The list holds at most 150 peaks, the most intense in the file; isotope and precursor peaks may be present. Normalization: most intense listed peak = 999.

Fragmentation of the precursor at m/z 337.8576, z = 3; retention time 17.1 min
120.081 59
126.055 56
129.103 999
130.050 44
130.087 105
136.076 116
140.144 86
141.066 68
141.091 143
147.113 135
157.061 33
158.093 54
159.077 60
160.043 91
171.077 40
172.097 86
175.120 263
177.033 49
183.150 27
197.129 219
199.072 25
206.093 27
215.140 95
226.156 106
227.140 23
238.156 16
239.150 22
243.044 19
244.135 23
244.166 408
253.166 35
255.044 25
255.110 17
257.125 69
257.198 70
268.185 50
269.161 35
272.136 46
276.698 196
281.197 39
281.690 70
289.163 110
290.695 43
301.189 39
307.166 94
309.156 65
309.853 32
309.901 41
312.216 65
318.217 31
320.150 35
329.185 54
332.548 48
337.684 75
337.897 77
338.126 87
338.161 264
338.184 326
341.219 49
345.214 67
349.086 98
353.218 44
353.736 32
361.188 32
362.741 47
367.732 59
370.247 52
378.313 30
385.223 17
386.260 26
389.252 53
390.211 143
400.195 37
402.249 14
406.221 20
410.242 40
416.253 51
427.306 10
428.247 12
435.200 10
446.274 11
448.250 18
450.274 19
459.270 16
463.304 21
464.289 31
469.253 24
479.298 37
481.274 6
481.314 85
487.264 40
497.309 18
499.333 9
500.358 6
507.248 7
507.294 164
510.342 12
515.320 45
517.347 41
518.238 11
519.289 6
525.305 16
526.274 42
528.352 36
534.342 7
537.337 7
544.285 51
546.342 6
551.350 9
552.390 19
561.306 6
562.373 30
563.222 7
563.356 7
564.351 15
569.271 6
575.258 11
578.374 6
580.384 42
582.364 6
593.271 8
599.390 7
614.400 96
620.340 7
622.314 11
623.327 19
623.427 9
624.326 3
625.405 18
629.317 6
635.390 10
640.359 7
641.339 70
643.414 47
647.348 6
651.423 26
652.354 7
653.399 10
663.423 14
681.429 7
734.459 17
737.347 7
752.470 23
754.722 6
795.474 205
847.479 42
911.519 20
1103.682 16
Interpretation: ELKPGPTNR
How sure: 0.99
Also possible: none
Theoretical neutral mass: 1010.5509 Da; Mass error: +0.1 ppm; Intensity explained: 15%; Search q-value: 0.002; Protein: Scaffold attachment factor B2 (SAFB2, Q14151); Protein positions: 549-557; Organism: Homo sapiens; Neutral mass: 1010.551 Da; Stretches of unproven order: E1-L2
Fragment assignments: y1 = 175.120, y2 = 289.163, y3 = 390.211, y4 = 487.264, y4^2 = 244.135, y5 = 544.285, y6 = 641.339, y7^2 = 385.223, b5 = 525.305, y1-NH3 = 158.093, y2-NH3 = 272.136, y4-H2O = 469.253, y5-H2O = 526.274, y6-H2O = 623.327, b3-H2O = 353.218, b4-H2O = 450.274, b5-H2O = 507.294, a2 = 215.140, a5 = 497.309, y6-H2O iso1 = 624.326

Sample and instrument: The analysed material came from Homo sapiens. Sample details: material: lung tumor tissue; clinical group: non-small cell lung carcinoma; extract: MHC class I immunoprecipitation (W6/32), eluted peptides. No enzymatic digestion preceded the measurement of these peptides. Acquisition instrument: orbitrap.